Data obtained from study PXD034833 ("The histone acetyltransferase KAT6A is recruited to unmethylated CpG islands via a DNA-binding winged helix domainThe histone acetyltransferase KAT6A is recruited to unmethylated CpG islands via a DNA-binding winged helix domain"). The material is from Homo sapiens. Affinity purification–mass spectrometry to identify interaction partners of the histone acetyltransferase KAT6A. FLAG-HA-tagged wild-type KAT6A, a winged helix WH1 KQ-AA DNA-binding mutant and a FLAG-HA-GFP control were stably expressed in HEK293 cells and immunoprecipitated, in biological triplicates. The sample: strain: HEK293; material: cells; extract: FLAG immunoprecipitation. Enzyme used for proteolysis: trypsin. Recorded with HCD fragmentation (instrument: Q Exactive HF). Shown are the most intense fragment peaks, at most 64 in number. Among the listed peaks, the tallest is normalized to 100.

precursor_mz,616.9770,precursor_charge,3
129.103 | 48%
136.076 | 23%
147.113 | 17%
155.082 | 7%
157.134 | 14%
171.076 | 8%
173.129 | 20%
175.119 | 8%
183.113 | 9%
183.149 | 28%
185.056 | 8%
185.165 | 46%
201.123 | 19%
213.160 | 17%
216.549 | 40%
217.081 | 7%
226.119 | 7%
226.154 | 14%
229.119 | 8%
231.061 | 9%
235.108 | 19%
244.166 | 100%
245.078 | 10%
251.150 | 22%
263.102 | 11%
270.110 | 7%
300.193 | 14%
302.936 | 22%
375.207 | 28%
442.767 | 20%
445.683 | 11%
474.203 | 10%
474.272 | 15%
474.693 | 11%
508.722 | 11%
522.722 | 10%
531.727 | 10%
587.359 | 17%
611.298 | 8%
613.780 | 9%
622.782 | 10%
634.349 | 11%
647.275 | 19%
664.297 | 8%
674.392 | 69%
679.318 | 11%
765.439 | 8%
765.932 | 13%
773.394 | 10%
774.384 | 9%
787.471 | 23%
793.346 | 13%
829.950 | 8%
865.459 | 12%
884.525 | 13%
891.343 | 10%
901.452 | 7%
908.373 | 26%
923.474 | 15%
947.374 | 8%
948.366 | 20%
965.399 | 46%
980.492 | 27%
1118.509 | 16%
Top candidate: QSREYEDGPLSLVMPK
Conf.: 0.99
Precursor mass error: +0.2 ppm | Explained intensity: 68% | Backbone bonds with an ion: 11 of 15 | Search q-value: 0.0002 | Precursor neutral mass: 1847.909 Da | Residues the ladder does not order: Q1-Y5
Explained peaks:
129.103 | 48% <y1-H2O>
136.076 | 23% <Y immonium>
147.113 | 17% <y1>
155.082 | 7% <int. GP>
157.134 | 14% <?>
171.076 | 8% <?>
173.129 | 20% <int. LS-CO>
175.119 | 8% <?>
183.113 | 9% <int. LS-H2O>
183.149 | 28% <?>
185.056 | 8% <?>
185.165 | 46% <int. LV-CO>
201.123 | 19% <int. LS>
213.160 | 17% <int. LV>
216.549 | 40% <?>
217.081 | 7% <int. ED-CO>
226.119 | 7% <?>
226.154 | 14% <y2-H2O>
229.119 | 8% <?>
231.061 | 9% <?>
235.108 | 19% <?>
244.166 | 100% <y2>
245.078 | 10% <int. ED>
251.150 | 22% <?>
263.102 | 11% <?>
270.110 | 7% <int. DGP>
300.193 | 14% <int. SLV>
302.936 | 22% <?>
375.207 | 28% <y3>
442.767 | 20% <y8^2>
445.683 | 11% <b7-H2O^2>
474.203 | 10% <b8-H2O^2>
474.272 | 15% <y4>
474.693 | 11% <b8-NH3^2>
508.722 | 11% <?>
522.722 | 10% <b9-H2O^2>
531.727 | 10% <b9^2>
587.359 | 17% <y5>
611.298 | 8% <precursor-NH3^3>
613.780 | 9% <?>
622.782 | 10% <b11-H2O^2>
634.349 | 11% <?>
647.275 | 19% <b5-NH3>
664.297 | 8% <b5>
674.392 | 69% <y6>
679.318 | 11% <b12-H2O^2>
765.439 | 8% <?>
765.932 | 13% <?>
773.394 | 10% <?>
774.384 | 9% <?>
787.471 | 23% <y7>
793.346 | 13% <b6>
829.950 | 8% <?>
865.459 | 12% <?>
884.525 | 13% <y8>
891.343 | 10% <b7-NH3>
901.452 | 7% <?>
908.373 | 26% <b7>
923.474 | 15% <?>
947.374 | 8% <b8-H2O>
948.366 | 20% <b8-NH3>
965.399 | 46% <b8>
980.492 | 27% <?>
1118.509 | 16% <?>